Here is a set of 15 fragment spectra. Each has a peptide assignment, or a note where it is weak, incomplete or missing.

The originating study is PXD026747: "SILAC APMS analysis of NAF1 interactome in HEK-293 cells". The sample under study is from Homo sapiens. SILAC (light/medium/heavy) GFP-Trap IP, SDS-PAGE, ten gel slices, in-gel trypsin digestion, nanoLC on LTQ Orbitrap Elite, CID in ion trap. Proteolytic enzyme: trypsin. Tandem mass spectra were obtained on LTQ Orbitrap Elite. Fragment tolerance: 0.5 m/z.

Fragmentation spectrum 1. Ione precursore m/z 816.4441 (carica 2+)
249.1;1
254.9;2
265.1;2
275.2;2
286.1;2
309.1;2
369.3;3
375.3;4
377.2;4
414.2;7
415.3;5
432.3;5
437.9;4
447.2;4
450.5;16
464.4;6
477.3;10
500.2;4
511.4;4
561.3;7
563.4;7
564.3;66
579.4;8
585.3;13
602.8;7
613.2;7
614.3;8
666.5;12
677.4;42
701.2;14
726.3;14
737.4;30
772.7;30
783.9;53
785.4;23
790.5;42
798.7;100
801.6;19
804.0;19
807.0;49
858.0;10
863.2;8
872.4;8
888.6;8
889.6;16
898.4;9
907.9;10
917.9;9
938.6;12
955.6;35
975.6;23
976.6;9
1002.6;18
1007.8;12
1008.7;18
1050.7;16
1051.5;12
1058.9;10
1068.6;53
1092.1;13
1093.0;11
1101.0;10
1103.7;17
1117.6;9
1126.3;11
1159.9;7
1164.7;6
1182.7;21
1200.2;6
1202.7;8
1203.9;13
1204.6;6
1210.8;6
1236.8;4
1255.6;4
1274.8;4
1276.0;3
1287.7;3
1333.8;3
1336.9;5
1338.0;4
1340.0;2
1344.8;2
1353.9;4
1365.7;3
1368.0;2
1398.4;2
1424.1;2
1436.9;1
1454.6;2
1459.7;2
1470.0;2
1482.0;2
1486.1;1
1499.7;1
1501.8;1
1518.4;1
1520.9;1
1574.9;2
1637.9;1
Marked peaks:
564.3  y5
1068.6  b10
807.0  precursor-H2O++
790.5  y7
677.4  y6
955.6  b9
1182.7  b11
1002.6  y9
1103.7  y10
1050.7  b10-H2O
889.6  y8
450.5  y4
726.3  b7-NH3
613.2  b6-NH3
1164.7  b11-H2O
432.3  y4-H2O
511.4  b5-H2O
249.1  y2-NH3
Proposed peptides:
- GDNLETLVLLNPSDK(+4) (prob. 99%)
Theoretical neutral mass: 1630.8716 Da; Explained intensity: 37%

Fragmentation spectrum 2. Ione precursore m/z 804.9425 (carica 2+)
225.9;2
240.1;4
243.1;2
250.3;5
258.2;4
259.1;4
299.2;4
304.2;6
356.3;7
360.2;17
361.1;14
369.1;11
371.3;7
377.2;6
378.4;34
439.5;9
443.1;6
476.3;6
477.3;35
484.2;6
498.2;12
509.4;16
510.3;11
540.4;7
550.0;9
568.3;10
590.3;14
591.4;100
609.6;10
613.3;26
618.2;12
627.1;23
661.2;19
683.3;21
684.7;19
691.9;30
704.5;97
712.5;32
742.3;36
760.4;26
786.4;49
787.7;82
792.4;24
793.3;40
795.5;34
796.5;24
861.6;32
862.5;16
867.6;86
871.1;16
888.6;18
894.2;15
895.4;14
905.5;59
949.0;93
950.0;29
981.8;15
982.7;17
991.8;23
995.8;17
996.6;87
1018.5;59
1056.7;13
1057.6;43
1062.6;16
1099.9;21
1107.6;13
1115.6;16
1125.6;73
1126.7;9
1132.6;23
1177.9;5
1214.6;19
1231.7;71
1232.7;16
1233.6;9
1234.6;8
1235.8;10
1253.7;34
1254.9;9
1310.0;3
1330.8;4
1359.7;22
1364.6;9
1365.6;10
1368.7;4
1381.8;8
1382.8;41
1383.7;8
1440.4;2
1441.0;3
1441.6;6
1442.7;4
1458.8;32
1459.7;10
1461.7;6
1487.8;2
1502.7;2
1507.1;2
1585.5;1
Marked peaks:
591.4  y5
704.5  y6
996.6  y8
867.6  y7
1125.6  y9
1231.7  b10
905.5  b7
1018.5  b8
1382.8  y11
742.3  b6
477.3  y4
795.5  precursor-H2O++
378.4  y3
1253.7  y10
1458.8  b12
691.9  y11++
613.3  b5
1132.6  b9
1359.7  b11
1214.6  b10-NH3
360.2  y3-H2O
1232.7  b10 isotope
1115.6  b9-NH3
1107.6  y9-H2O
1459.7  b12 isotope
1126.7  y9 isotope
1383.7  y11 isotope
356.3  b3
1441.6  b12-NH3
250.3  y2
1442.7  b12-NH3 isotope
Proposed peptides:
- LIEQEEYLNVQVK(+4) (prob. 99%)
Theoretical neutral mass: 1607.8708 Da; Explained intensity: 51%

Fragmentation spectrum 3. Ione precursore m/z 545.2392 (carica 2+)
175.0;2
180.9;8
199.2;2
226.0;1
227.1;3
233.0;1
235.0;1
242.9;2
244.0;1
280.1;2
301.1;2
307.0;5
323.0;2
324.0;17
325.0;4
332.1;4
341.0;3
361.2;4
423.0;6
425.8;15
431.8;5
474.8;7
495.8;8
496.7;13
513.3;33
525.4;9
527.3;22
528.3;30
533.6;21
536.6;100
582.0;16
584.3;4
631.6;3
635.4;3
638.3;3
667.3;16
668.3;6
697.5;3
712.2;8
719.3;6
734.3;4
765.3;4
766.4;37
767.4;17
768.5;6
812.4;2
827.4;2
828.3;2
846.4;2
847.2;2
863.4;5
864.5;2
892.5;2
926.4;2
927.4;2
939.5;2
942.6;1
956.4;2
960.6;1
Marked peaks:
766.4  y6
767.4  y6 isotope
324.0  b2
667.3  y5
423.0  b3
668.3  y5 isotope
926.4  y7
280.1  y2
Proposed peptides:
- YC(cam)VEEEEK(+4) (prob. 98%)
Theoretical neutral mass: 1088.4634 Da; Explained intensity: 21%

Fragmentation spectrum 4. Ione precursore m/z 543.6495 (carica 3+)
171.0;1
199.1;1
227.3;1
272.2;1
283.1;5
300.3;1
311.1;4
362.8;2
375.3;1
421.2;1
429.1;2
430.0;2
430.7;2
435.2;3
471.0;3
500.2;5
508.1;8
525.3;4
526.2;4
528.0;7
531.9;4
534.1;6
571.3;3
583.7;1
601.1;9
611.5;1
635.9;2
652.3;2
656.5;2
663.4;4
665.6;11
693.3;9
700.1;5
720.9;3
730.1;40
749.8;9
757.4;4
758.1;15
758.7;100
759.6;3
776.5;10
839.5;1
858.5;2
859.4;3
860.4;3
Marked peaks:
758.7  y13++
730.1  y12++
665.6  y11++
601.1  y10++
749.8  y13-H2O++ or y13-NH3++
471.0  y8++
656.5  y11-H2O++
839.5  y7
Proposed peptides:
- IGEEFLTDLSQLK(+4)K(+4) (prob. 99%)
Theoretical neutral mass: 1627.9273 Da; Explained intensity: 57%

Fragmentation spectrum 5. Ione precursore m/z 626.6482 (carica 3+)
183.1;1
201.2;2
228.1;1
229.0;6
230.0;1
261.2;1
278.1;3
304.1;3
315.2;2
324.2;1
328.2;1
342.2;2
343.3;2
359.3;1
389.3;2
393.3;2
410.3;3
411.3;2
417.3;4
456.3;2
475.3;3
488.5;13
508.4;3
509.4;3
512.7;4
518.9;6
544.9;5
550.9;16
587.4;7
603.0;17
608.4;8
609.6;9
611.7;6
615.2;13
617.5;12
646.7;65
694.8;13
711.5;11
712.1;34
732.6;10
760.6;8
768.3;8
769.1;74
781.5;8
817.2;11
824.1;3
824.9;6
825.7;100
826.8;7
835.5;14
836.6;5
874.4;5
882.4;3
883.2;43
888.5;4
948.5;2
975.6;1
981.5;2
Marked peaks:
825.7  y14++
769.1  y13++
646.7  y11++
883.2  y15++
712.1  y12++
603.0  y10++ or b11-H2O++
550.9  y14+++
587.4  b5
611.7  b11++
229.0  b2
342.2  b3
456.3  b4
Proposed peptides:
- IDINMSGFNETDDLK(+4)R(+6) (prob. 90%)
Theoretical neutral mass: 1876.9234 Da; Explained intensity: 61%

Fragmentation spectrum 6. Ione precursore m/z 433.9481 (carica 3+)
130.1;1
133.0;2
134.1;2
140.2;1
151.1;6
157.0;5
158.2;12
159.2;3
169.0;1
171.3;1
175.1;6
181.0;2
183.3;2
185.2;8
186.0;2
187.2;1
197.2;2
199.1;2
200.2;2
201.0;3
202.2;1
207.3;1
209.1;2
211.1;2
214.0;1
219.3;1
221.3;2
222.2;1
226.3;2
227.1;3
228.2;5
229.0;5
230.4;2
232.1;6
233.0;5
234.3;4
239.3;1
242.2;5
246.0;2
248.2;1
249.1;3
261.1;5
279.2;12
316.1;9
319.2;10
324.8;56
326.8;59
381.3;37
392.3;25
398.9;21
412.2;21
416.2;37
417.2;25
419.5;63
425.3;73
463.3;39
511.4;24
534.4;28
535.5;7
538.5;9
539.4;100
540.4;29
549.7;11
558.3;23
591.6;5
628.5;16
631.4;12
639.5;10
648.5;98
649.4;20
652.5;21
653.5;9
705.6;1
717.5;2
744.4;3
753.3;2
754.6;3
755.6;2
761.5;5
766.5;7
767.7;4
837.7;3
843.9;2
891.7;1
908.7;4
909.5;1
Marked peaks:
539.4  b6
648.5  y6
419.5  b9++
326.8  b7++
324.8  y6++
463.3  y4
381.3  y7++
540.4  b6 isotope
534.4  y5
392.3  y3
511.4  b11++
558.3  y11++
652.5  b7
649.4  y6 isotope
279.2  y2
631.4  y6-NH3
653.5  b7 isotope
185.2  b2
535.5  y5 isotope
766.5  b8
151.1  y1
228.2  a3
761.5  y7
767.7  b8 isotope
908.7  b10
837.7  b9
Proposed peptides:
- LAAVALINAAIQK(+4) (prob. 99%)
Theoretical neutral mass: 1298.8224 Da; Explained intensity: 66%

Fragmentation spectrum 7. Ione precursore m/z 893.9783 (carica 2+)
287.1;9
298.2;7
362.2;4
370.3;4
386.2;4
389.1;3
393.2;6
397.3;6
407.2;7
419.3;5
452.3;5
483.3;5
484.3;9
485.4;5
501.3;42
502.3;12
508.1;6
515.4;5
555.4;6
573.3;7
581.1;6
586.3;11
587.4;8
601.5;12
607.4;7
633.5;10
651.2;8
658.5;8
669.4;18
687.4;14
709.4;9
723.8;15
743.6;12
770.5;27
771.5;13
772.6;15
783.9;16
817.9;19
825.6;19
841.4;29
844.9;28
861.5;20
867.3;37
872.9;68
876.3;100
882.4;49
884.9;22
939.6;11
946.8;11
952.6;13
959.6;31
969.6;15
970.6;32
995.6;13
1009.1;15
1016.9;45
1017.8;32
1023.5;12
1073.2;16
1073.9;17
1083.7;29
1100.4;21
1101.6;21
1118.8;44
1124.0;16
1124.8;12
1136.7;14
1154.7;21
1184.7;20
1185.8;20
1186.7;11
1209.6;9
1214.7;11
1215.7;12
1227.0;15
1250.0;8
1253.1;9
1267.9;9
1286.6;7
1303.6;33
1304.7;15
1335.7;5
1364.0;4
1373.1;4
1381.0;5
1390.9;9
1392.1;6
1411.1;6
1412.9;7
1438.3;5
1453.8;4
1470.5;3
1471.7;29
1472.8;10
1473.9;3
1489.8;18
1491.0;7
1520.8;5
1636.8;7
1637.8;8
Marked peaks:
1118.8  b10
1303.6  b12
970.6  y9
841.4  y8
1083.7  y10
1471.7  b14-H2O
770.5  y7
884.9  precursor-H2O++
1154.7  y11
1101.6  b10-NH3
669.4  y6
1489.8  b14
1304.7  b12 isotope
772.6  y14++
687.4  b6-NH3
1136.7  y11-H2O
952.6  y9-H2O
771.5  y7 isotope
1215.7  b11-NH3
1214.7  b11-H2O
633.5  b5
1390.9  b13
484.3  y4
1267.9  y12
1637.8  b15 isotope
407.2  b3
1636.8  b15
1286.6  b12-NH3
298.2  y2
397.3  y3
555.4  y5
1381.0  y13
1364.0  y13-NH3
389.1  b3-H2O
Proposed peptides:
- NEYLLALEATNASVFK(+4) (prob. 99%)
Theoretical neutral mass: 1785.9451 Da; Explained intensity: 35%

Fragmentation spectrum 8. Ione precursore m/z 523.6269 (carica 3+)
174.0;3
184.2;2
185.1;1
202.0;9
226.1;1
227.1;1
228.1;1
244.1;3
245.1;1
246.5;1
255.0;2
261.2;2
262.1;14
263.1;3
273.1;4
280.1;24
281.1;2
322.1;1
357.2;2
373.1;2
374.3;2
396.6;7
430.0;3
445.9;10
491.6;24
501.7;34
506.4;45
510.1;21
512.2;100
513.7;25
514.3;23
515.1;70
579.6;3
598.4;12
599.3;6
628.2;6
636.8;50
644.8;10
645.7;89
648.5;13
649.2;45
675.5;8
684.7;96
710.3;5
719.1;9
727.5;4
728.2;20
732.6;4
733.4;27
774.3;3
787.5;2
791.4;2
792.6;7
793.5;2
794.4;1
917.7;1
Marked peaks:
684.7  y13++
645.7  b13++
636.8  b13-H2O++ or b13-NH3++
649.2  y12++
280.1  y2
728.2  y14++
262.1  y2-H2O
598.4  y11++
719.1  y14-H2O++
202.0  b2
675.5  y13-H2O++
396.6  y7++
792.6  y7
628.2  b7-NH3
273.1  b3
174.0  a2
255.0  b3-H2O
357.2  b4-NH3
793.5  y7 isotope
Proposed peptides:
- NSATEAAK(+4)PAK(+4)PDEK(+4) (prob. 99%)
Theoretical neutral mass: 1567.8595 Da; Explained intensity: 47%

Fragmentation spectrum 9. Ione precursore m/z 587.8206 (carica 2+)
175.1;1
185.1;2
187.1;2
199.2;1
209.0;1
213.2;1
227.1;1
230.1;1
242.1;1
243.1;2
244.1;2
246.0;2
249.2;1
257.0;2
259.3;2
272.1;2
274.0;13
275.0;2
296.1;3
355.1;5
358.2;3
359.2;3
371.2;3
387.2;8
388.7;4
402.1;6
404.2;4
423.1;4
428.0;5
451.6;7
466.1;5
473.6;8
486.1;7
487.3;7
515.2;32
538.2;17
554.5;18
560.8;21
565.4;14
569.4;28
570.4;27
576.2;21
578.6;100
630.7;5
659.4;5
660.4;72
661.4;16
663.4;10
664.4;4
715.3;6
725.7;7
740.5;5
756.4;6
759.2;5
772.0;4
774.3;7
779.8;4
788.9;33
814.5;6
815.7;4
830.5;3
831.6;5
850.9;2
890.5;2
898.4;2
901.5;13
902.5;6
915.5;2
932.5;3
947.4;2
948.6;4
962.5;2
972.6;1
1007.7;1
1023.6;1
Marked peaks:
578.6  precursor-H2O++
660.4  y6
515.2  b4
661.4  y6 isotope
274.0  b2
901.5  y8
387.2  b3
487.3  a4
902.5  y8 isotope
890.5  b8-NH3
Proposed peptides:
- IC(cam)LQPPPTSR(+6) (prob. 35%)

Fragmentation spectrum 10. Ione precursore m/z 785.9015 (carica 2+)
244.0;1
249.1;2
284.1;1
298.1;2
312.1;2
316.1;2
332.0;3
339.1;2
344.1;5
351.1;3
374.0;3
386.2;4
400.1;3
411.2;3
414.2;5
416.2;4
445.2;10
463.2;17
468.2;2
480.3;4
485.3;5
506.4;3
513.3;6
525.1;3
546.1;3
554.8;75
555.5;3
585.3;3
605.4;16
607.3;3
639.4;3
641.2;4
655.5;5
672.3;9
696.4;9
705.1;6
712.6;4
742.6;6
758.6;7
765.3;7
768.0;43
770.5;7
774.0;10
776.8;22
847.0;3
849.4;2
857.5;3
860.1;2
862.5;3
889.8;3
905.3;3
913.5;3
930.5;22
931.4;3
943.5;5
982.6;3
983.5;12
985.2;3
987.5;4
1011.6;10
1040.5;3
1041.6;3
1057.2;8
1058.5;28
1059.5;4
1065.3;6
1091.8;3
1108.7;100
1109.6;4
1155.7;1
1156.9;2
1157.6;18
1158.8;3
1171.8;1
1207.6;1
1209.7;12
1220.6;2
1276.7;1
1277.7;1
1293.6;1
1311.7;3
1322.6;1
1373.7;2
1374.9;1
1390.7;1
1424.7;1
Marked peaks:
1058.5  y9
776.8  precursor-H2O++
930.5  y8
1157.6  y10
463.2  y4-NH3
696.4  y6
672.3  y11++
770.5  b7-H2O
513.3  b5
414.2  b4
485.3  a5
1059.5  y9 isotope
386.2  a4
480.3  y4
641.2  b6
351.1  y3
931.4  y8 isotope
1040.5  y9-H2O
857.5  b8-H2O
913.5  y8-NH3
1158.8  y10 isotope
1220.6  b11
1373.7  b13-NH3
1374.9  b13-NH3 isotope
1390.7  b13
Proposed peptides:
- GLGWVQFSSEEGLR(+6) (prob. 99%)
Theoretical neutral mass: 1569.7883 Da; Explained intensity: 29%

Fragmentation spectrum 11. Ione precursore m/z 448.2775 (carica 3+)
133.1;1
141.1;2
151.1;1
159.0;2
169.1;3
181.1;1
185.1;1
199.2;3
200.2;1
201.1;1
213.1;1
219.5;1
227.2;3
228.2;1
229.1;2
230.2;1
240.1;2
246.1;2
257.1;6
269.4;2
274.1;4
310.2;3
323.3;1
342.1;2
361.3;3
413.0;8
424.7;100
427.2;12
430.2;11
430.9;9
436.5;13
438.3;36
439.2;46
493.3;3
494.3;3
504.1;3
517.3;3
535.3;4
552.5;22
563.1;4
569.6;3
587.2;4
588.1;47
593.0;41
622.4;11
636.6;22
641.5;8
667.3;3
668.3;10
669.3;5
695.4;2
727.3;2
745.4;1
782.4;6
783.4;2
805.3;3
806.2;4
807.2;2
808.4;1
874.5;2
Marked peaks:
424.7  y12+++
588.1  y11++
438.3  y8++
636.6  y12++
552.5  y10++
535.3  y5
504.1  y9++
169.1  b2
517.3  y5-H2O
695.4  b7
874.5  y8
Proposed peptides:
- APAPK(+4)PELIAAEK(+4) (prob. 99%)
Theoretical neutral mass: 1341.8108 Da; Explained intensity: 48%

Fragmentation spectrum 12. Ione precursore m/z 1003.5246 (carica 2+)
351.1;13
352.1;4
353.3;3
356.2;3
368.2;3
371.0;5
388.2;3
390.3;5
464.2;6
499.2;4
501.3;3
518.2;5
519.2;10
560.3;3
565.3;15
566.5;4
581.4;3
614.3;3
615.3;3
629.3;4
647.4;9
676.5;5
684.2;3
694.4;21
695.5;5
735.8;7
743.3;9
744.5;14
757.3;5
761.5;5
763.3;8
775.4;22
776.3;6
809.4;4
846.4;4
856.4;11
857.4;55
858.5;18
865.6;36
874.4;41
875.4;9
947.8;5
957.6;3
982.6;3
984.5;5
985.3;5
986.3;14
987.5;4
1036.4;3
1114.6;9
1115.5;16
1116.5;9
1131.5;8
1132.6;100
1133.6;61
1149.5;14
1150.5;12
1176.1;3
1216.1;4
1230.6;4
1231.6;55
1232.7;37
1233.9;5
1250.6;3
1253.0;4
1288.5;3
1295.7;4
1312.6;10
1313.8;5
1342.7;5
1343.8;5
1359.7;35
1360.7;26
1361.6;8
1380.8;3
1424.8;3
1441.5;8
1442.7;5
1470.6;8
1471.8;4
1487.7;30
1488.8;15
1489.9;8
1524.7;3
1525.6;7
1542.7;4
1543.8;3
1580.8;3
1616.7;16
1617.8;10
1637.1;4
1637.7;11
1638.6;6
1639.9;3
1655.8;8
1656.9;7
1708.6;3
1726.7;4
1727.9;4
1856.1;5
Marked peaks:
1132.6  y9
1133.6  y9 isotope
857.4  y7
1231.6  y10
874.4  b7
1232.7  y10 isotope
865.6  y14++
1359.7  y11
1487.7  y12
1360.7  y11 isotope
775.4  b6
694.4  y6
858.5  y7 isotope
1115.5  y9-NH3
1616.7  y13
565.3  y5
1488.8  y12 isotope
744.5  y12++
1149.5  b9
351.1  y3
1150.5  b9 isotope
1637.7  b13-H2O
856.4  b7-H2O
1312.6  b10
519.2  b4
1617.8  y13 isotope
875.4  b7 isotope
1114.6  y9-H2O
647.4  b5
1116.5  y9-NH3 isotope
1131.5  b9-H2O
1470.6  y12-NH3
1655.8  b13
1656.9  b13 isotope
1525.6  b12-NH3
464.2  y4
1638.6  b13-H2O isotope
776.3  b6 isotope
390.3  b3
1342.7  y11-NH3
1343.8  y11-NH3 isotope
984.5  b8-H2O
1313.8  b10 isotope
695.5  y6 isotope
757.3  b6-H2O
1471.8  y12-NH3 isotope
629.3  b5-H2O
846.4  a7
1295.7  b10-NH3
352.1  y3 isotope
1726.7  b14
1542.7  b12
1524.7  b12-H2O
1543.8  b12 isotope
501.3  b4-H2O
Proposed peptides:
- LYLEQQVQFYETIAEK(+4) (prob. 99%)
Theoretical neutral mass: 2005.0346 Da; Explained intensity: 81%

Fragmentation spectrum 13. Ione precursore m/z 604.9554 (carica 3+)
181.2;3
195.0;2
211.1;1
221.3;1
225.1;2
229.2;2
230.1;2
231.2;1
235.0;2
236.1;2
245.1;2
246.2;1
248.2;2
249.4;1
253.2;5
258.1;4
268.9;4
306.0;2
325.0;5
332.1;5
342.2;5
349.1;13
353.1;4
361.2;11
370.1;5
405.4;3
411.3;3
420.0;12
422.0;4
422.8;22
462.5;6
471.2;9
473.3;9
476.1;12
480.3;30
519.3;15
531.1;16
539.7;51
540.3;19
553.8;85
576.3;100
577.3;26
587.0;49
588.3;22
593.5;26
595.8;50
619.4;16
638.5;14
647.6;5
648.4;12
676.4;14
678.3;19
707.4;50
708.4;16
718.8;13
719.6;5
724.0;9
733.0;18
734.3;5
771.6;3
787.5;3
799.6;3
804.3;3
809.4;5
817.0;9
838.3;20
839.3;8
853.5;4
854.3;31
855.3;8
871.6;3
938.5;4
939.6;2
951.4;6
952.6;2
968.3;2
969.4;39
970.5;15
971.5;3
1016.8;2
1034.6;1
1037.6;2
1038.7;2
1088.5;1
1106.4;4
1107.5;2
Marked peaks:
576.3  y6
553.8  b10++
707.4  y7
969.4  b9
854.3  b8
480.3  y9++
577.3  y6 isotope
422.8  y8++
588.3  y11++
733.0  b14++
708.4  y7 isotope
619.4  b11++
519.3  y5
970.5  b9 isotope
676.4  b13++
349.1  y3
476.1  b9-H2O++
361.2  b4-NH3 or b7-H2O++
471.2  y9-H2O++
817.0  b16++ or y16-H2O++
724.0  b14-H2O++
855.3  b8 isotope
951.4  b9-H2O
647.6  b12++
1106.4  b10
181.2  y1
1107.5  b10 isotope
952.6  b9-H2O isotope
Proposed peptides:
- R(+6)GGTMETDDHMGGIPAR(+6) (prob. 99%)
Theoretical neutral mass: 1811.8446 Da; Explained intensity: 57%

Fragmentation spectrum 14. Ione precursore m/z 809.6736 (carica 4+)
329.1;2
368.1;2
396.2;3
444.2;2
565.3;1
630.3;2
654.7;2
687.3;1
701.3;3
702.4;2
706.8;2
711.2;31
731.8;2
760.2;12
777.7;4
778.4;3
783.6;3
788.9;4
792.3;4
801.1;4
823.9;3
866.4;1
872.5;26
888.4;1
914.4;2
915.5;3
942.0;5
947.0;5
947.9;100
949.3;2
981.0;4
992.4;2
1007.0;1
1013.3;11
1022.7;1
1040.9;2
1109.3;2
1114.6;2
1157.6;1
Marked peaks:
947.9  y26+++ or b28-H2O+++
872.5  y24+++
1013.3  b30-H2O+++ or y28+++
396.2  b5
915.5  y9
701.3  b8-H2O
Proposed peptides:
- AGAPVPEPPK(+4)EEQQQALEQFAAAAAHSTPVR(+6) (prob. 90%)
Theoretical neutral mass: 3234.6667 Da; Explained intensity: 56%

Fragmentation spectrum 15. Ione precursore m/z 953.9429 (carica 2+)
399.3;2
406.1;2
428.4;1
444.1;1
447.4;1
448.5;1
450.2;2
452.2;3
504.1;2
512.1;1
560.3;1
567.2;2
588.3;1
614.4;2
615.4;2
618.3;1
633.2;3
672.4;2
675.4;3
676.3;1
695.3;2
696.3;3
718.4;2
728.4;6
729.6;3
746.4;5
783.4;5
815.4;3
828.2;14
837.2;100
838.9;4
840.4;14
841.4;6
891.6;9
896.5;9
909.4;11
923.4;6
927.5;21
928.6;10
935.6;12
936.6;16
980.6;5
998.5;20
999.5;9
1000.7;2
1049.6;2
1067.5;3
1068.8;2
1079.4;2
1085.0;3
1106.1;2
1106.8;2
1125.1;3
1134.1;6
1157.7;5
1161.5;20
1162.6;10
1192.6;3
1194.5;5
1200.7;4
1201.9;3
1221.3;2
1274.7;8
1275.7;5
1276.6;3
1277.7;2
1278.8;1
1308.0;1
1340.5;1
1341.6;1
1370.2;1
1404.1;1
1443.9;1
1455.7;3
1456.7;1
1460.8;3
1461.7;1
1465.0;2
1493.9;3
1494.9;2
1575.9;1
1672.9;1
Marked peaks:
837.2  y16++
927.5  y9
998.5  y10
1161.5  y11
828.2  y16-H2O++
840.4  y8
909.4  b8
1162.6  y11 isotope
928.6  y9 isotope
999.5  y10 isotope
1274.7  y12
728.4  b7-H2O
841.4  y8 isotope
783.4  y7
1275.7  y12 isotope
746.4  b7
1194.5  b12-NH3
452.2  y4
1455.7  b14
633.2  b6
1067.5  b10
696.3  y6
1460.8  y14
718.4  a7
1461.7  y14 isotope
1456.7  b14 isotope
Proposed peptides:
- FSPDGELYASGSEDGTLR(+6) (prob. 99%)
Theoretical neutral mass: 1905.8688 Da; Explained intensity: 64%